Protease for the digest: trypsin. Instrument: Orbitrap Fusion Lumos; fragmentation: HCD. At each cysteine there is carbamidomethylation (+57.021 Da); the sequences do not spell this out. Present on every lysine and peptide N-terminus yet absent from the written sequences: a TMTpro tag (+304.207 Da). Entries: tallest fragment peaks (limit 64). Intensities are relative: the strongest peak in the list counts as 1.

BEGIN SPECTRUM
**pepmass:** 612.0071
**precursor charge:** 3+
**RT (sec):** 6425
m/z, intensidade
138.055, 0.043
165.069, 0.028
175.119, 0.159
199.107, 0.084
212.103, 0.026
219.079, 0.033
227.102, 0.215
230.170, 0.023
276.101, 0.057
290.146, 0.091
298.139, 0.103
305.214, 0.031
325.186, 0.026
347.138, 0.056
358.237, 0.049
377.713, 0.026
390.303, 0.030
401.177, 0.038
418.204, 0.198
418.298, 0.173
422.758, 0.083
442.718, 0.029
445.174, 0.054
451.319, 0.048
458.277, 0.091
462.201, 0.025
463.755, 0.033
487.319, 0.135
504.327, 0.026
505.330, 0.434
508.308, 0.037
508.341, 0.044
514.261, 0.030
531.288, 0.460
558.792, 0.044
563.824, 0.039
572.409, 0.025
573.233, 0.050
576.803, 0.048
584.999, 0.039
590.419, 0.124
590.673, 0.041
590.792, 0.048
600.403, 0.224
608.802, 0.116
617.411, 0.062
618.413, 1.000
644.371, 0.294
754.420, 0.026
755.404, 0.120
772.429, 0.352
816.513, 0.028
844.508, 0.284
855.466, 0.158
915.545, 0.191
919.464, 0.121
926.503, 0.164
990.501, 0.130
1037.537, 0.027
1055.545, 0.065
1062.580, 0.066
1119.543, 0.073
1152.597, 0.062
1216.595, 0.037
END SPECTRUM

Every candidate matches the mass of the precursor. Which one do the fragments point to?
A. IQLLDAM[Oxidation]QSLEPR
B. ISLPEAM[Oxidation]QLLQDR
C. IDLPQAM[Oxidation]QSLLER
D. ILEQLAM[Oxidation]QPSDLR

Answer: B
Matched b and y ion counts: 2 for A, 17 for B, 2 for C and 2 for D.

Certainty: 0.99
Fragment annotation:
y1	175.119
int. PE-CO	199.107
int. AM[Oxidation]	219.079
int. PE	227.102
int. M[Oxidation]Q	276.101
y2	290.146
int. PEA	298.139
tag ion	305.214
int. AM[Oxidation]Q	347.138
y6-H2O 2+	377.713
a1	390.303
y3-NH3	401.177
y3	418.204
b1	418.298
int. PEAM[Oxidation]	445.174
b2-H2O	487.319
b2	505.330
y4-NH3	514.261
y4	531.288
int. PEAM[Oxidation]Q	573.233
y10-CH4SO 2+	576.803
a3	590.419
p-CH4SO 3+	590.673
b3-H2O	600.403
y10 2+	608.802
b3	618.413
y5	644.371
y6-H2O	754.420
y6-NH3	755.404
y6	772.429
a5	816.513
b5	844.508
y7-CH4SO	855.466
b6	915.545
y7	919.464
y8-CH4SO	926.503
y8	990.501
y9-CH4SO	1055.545
b7	1062.580
y9	1119.543
y10-CH4SO	1152.597
y10	1216.595